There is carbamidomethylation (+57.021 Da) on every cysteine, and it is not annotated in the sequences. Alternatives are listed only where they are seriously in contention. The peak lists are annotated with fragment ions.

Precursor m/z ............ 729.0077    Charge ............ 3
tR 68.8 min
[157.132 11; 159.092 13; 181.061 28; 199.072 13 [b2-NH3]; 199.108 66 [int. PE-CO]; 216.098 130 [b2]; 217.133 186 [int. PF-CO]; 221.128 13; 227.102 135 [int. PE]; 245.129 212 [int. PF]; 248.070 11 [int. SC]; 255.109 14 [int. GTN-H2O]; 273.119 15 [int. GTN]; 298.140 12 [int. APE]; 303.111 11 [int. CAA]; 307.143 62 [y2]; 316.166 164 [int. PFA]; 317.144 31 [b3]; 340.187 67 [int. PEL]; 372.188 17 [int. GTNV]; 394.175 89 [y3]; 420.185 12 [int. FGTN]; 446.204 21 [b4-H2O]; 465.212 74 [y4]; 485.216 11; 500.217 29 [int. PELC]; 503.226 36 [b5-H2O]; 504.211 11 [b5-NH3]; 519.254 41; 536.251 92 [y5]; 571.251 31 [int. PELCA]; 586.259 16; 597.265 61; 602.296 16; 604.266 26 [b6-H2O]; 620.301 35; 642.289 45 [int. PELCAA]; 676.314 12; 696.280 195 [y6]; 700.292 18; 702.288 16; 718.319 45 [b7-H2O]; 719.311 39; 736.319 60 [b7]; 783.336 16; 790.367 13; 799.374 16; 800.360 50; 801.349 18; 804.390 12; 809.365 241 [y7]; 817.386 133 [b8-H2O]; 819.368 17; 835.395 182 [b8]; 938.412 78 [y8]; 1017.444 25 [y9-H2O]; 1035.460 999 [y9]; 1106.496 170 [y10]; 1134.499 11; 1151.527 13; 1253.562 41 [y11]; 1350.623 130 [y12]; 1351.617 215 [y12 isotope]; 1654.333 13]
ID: SQTFGTNVPFAPELCAASCK (99%)
Mods: only the fixed ones | Formula: C94H145N25O31S2 | Calculated monoisotopic mass: 2183.9980 Da | Mass error: +1.5 ppm | Bonds covered: 14 of 19 | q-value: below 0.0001 | Source protein: Uncharacterized protein (SMACR_04420, A0A8S8ZRA8) | Observed mass: 2184.001 Da

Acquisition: The origin of the sample is Sordaria macrospora. The protease here was trypsin.